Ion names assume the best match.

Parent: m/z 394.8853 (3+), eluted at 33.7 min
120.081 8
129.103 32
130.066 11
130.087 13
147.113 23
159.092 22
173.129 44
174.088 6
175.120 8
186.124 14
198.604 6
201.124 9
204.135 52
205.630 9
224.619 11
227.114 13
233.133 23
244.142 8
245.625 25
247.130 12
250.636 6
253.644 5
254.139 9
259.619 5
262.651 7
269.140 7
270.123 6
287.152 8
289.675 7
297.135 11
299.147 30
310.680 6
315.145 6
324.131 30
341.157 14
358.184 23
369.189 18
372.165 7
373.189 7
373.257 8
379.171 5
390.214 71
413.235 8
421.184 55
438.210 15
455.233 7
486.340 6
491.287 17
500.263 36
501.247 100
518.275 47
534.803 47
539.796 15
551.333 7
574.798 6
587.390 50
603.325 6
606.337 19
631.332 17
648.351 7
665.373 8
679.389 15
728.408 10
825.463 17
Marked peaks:
* 147.113 = y1 +K
* 204.135 = y2 +G
* 390.214 = y3 +W
* 518.275 = y4 +Q
* 728.408 = y6 +PL
* 825.463 = y7 +P
* 413.235 = y7^2
* 491.287 = y8^2 +R
* 534.803 = y9^2 +S
* 358.184 = b3 +NSR
* 455.233 = b4 +P
* 665.373 = b6 +PL
* 129.103 = y1-H2O
* 130.087 = y1-NH3
* 186.124 = y2-H2O
* 373.189 = y3-NH3
* 500.263 = y4-H2O
* 501.247 = y4-NH3
* 341.157 = b3-NH3
* 438.210 = b4-NH3
* 648.351 = b6-NH3
* 174.088 = a2
* 244.142 = SR internal
* 287.152 = QW-CO internal
* 315.145 = QW internal
* 372.165 = QWG internal
* 159.092 = immonium W
Sequences that fit:
#1 NSRPPLQWGK (almost certain, 99%)
Molecular formula: C53H83N17O14 | Theoretical neutral mass: 1181.6305 Da | Error: +3.0 ppm | Bond coverage: 8 of 9 | Neutral mass: 1181.634 Da | Stretches of unproven order: P5-L6

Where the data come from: Source organism: Homo sapiens. The fragments were produced by HCD.